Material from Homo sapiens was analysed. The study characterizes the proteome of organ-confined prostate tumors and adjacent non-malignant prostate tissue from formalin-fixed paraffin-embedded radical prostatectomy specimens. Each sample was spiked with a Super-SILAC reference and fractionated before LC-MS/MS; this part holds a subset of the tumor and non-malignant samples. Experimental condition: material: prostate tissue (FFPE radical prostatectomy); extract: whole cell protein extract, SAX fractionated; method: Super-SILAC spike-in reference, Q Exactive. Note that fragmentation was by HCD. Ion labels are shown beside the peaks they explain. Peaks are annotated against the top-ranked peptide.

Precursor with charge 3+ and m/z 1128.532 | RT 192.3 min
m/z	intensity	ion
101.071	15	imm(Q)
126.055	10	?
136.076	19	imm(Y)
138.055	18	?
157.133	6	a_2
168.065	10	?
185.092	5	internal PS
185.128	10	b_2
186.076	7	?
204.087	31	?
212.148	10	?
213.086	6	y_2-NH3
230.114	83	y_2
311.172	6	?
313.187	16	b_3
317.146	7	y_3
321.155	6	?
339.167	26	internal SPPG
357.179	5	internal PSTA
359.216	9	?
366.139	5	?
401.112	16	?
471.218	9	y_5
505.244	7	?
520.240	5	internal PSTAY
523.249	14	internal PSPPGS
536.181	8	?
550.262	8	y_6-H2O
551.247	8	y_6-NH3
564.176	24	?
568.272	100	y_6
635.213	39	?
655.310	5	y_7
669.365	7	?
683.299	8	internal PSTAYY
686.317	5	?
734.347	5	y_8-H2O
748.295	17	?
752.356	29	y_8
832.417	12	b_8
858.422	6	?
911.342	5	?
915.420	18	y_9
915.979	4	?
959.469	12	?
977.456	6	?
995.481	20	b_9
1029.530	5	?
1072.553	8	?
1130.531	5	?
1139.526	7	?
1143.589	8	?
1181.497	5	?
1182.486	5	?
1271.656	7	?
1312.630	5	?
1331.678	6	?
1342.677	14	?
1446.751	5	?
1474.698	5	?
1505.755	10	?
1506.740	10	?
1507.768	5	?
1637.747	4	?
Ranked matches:
1. ALQPSTAYYPAGTQLFM[Oxidation]NYTAYYPSPPGSPN (prob. 0.90)
Chemical formula: C156H219N35O48S
Theoretical neutral mass: 3382.5492 Da
Protein's organism: Homo sapiens
Precursor neutral mass: 3382.574 Da
Residues the ladder does not order: A1-L2, P4-Y8, P10-Y22, P27-G28, P30-N31